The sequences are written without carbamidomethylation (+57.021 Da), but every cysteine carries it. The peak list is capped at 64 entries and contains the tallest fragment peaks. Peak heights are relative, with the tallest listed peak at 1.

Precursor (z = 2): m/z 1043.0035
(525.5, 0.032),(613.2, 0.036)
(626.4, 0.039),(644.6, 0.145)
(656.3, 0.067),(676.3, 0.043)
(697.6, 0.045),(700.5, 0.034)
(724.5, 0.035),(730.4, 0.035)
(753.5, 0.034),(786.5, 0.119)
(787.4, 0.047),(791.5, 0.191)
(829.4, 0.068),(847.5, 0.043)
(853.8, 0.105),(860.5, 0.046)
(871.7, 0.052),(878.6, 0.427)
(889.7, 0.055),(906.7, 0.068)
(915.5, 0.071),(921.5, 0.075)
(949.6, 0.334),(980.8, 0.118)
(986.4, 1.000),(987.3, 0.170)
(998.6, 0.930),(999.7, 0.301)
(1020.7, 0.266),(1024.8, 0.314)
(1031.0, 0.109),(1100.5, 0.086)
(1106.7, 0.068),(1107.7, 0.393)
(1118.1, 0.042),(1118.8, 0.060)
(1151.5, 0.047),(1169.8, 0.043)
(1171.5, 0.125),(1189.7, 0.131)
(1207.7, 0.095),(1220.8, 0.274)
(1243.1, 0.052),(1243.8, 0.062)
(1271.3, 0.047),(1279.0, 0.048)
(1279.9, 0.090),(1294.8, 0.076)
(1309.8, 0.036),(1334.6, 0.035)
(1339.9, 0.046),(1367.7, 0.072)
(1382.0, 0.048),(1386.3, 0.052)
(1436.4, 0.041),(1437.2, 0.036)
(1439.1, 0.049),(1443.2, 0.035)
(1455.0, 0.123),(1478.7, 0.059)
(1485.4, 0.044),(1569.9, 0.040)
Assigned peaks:
644.6 → y5
791.5 → y6
878.6 → y7
949.6 → y8
1020.7 → y9
1107.7 → y10
1220.8 → y11
1455.0 → y13
1207.7 → b12
1294.8 → b13
1569.9 → b15
626.4 → y5-H2O
860.5 → y7-H2O
998.6 → y18-H2O++
700.5 → b7-H2O
847.5 → b8-H2O
1118.8 → b11-H2O
1189.7 → b12-H2O
Call: ASLETESFLSAASFQETTR[+10.0083] 0.99
Mods: a heavy SILAC label on R19
Calculated monoisotopic mass: 2083.9937 Da
Mass error: -0.6 ppm
Intensity explained: 46%
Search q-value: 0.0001
Source protein: DNA-directed RNA polymerase subunit beta' (rpoC, P60284)
Observed mass: 2083.992 Da
Residues whose order the peaks leave open: A1-E6, S7-F8, E16-R19

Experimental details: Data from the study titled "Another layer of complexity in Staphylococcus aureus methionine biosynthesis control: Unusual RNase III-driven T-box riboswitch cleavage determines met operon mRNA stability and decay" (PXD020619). Species of origin: Staphylococcus aureus subsp. aureus str. Newman. Glass-bead lysis, TCEP reduction, iodoacetamide alkylation, tryptic in-solution digest, C18 ZipTip desalting; nanoLC (20 cm C18, 180 min acetonitrile gradient) on Orbitrap Elite/Velos Pro, full scan at 60,000 resolution, top-20 CID MS/MS in ion trap. The sample: strain: Newman; material: cells; medium: chemically defined medium without methionine; treatment: methionine addition after methionine deprivation; dose: 10 mM methionine. Peptides were produced with trypsin as the protease. Fragment m/z values are accurate only to about 0.5.